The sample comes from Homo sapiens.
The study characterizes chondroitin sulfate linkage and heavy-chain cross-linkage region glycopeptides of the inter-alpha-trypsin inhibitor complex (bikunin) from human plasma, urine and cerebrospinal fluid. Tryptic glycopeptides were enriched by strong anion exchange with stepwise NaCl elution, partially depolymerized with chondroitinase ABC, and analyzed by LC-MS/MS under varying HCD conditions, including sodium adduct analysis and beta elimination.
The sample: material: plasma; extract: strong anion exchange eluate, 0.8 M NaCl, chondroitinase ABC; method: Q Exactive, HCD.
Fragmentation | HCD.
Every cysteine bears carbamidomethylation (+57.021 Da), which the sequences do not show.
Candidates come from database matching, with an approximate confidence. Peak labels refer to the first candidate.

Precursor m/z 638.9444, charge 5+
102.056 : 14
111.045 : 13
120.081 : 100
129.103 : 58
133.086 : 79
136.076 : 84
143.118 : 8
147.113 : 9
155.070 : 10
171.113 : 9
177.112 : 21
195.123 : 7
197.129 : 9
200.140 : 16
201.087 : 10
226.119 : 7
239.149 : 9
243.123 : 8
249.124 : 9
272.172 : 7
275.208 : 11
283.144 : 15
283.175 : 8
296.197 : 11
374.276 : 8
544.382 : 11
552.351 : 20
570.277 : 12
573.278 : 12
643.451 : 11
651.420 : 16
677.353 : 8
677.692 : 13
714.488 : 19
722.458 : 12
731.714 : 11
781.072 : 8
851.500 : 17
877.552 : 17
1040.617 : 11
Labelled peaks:
102.056  imm. E
120.081  imm. F
129.103  y1-H2O
136.076  imm. Y
143.118  internal VA-CO
147.113  y1
171.113  internal VA
197.129  internal PV
200.140  a2
201.087  internal AE
226.119  internal PQ
249.124  internal TF
275.208  y2
296.197  internal PVV
374.276  y3
544.382  y5
552.351  b5
643.451  y6
651.420  b6
677.353  y18^3
677.692  y18^3 M+1
714.488  y7
722.458  b7
731.714  y19^3
851.500  b8
877.552  y8
1040.617  y9
Possible identities:
  NLKPVVAEFYGSKEDPQTFYYAVAVVKK [confident, 99%]
Mods: none | Theoretical neutral mass: 3189.6750 Da | Mass error: +3.3 ppm | Share of listed intensity explained: 72% | Backbone bonds with an ion: 14 of 27 | Organism: Homo sapiens | Observed mass: 3189.686 Da | Order taken from the database: N1-V5, G11-F19, A24-V25